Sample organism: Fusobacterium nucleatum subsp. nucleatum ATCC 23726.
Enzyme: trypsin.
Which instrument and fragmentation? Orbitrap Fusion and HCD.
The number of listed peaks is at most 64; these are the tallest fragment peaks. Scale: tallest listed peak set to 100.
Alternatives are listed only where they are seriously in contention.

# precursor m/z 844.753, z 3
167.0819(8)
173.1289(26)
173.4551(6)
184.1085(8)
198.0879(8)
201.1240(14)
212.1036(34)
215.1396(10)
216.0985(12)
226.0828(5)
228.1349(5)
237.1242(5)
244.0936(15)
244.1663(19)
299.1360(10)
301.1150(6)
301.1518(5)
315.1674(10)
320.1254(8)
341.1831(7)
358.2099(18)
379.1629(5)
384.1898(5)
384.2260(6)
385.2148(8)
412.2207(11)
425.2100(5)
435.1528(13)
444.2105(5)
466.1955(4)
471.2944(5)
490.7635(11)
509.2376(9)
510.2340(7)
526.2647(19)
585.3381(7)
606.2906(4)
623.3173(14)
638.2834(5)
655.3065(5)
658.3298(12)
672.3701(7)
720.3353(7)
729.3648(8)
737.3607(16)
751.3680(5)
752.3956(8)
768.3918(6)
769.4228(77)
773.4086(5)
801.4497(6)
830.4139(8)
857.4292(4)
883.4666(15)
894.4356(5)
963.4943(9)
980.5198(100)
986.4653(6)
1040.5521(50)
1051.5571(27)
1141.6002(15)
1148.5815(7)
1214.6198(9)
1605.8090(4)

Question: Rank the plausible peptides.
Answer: SLNEGATLMSVNTYAPNPSNINPK - almost certain, 99%

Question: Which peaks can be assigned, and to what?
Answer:
173.1289	a2
184.1085	PN-CO internal
198.0879	NT-H2O internal
201.1240	b2
212.1036	PN internal
215.1396	TL internal
216.0985	NT internal
226.0828	NE-H2O internal
228.1349	LN internal
244.0936	NE internal
244.1663	y2
299.1360	NPS internal
301.1150	NEG internal
301.1518	SVN internal
315.1674	b3
341.1831	y3-NH3
358.2099	y3
379.1629	NTY internal
385.2148	y7++
412.2207	PSNI internal
444.2105	b4
471.2944	y4
490.7635	y9++
510.2340	PNPSN internal
526.2647	PSNIN internal
585.3381	y5
623.3173	PNPSNI internal
655.3065	b7-H2O
672.3701	y6
752.3956	y7-NH3
768.3918	b8-H2O
769.4228	y7
883.4666	y8
963.4943	y9-NH3
980.5198	y9
986.4653	b10-H2O
1051.5571	y10
1214.6198	y11

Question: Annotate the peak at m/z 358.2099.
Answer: Assignment for m/z 358.2099: y3, i.e. the last 3 residues (NPK), charge 1+.

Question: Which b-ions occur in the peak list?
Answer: b2, b3 and b4.